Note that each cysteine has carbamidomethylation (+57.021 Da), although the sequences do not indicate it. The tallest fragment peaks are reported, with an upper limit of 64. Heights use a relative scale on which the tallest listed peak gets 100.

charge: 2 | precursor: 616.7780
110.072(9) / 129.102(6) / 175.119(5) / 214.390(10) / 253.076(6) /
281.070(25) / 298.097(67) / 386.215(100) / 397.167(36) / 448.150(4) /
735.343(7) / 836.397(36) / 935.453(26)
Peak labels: y1 +R = 175.119 | y3 +PN = 386.215 | y6 +YAD = 735.343 | y7 +T = 836.397 | y8 +V = 935.453 | b2 +CH = 298.097 | b3 +V = 397.167 | imm. H = 110.072
Possible identities: {"CHVTYADPNR": "99%"}
Chemical formula: C51H77N17O17S | Error: +0.8 ppm | Share of listed intensity explained: 85% | Bond coverage: 5 of 9 | Taxon: Dreissena polymorpha | Observed mass: 1231.541 Da

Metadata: Organism of origin: Dreissena polymorpha. Enzyme: trypsin. Instrument used: Q Exactive HF.